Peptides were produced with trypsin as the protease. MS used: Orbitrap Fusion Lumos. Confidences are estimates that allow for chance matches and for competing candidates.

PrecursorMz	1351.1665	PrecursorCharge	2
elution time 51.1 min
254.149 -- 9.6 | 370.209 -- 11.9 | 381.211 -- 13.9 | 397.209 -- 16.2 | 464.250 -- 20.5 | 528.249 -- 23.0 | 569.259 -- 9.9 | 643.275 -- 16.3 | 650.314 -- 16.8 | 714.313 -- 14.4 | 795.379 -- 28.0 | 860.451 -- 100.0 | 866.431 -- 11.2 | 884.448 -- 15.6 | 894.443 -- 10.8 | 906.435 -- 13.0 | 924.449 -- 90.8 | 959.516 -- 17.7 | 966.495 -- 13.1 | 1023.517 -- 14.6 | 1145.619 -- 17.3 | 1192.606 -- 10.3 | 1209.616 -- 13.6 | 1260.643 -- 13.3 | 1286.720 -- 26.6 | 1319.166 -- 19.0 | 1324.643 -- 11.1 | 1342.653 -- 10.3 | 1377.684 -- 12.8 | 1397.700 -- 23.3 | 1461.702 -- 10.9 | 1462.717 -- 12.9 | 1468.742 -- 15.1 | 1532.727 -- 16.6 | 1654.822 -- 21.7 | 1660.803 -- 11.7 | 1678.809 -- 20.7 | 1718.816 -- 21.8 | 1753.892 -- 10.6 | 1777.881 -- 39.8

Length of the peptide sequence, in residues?
25 residues long.

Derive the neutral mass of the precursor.
Computed: 2700.318 Da. Method: (m/z − 1.00728) × 2.

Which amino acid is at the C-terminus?
Residue: lysine (K).

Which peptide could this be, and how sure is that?
GTIENAANLVWAHDSVVPLADM[Oxidation]FSK 0.99

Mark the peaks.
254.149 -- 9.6 [b3-H2O] | 370.209 -- 11.9 [int AANL] | 381.211 -- 13.9 [y3] | 397.209 -- 16.2 [int PLAD] | 464.250 -- 20.5 [y4-CH4SO] | 528.249 -- 23.0 [y4] | 569.259 -- 9.9 [b6-NH3] | 643.275 -- 16.3 [y5] | 650.314 -- 16.8 [y6-CH4SO] | 714.313 -- 14.4 [y6] | 795.379 -- 28.0 [?] | 860.451 -- 100.0 [y8-CH4SO] | 866.431 -- 11.2 [b9-H2O] | 884.448 -- 15.6 [b9] | 894.443 -- 10.8 [?] | 906.435 -- 13.0 [y8-H2O] | 924.449 -- 90.8 [y8] | 959.516 -- 17.7 [y9-CH4SO] | 966.495 -- 13.1 [b10-NH3] | 1023.517 -- 14.6 [y9] | 1145.619 -- 17.3 [y11-CH4SO] | 1192.606 -- 10.3 [?] | 1209.616 -- 13.6 [y11] | 1260.643 -- 13.3 [y12-CH4SO] | 1286.720 -- 26.6 [?] | 1319.166 -- 19.0 [precursor-CH4SO++] | 1324.643 -- 11.1 [y12] | 1342.653 -- 10.3 [precursor-NH3++] | 1377.684 -- 12.8 [b13] | 1397.700 -- 23.3 [y13-CH4SO] | 1461.702 -- 10.9 [y13] | 1462.717 -- 12.9 [y13 M+1] | 1468.742 -- 15.1 [y14-CH4SO] | 1532.727 -- 16.6 [y14] | 1654.822 -- 21.7 [y15-CH4SO] | 1660.803 -- 11.7 [b16-H2O] | 1678.809 -- 20.7 [b16] | 1718.816 -- 21.8 [y15] | 1753.892 -- 10.6 [y16-CH4SO] | 1777.881 -- 39.8 [b17]

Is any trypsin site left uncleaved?
None.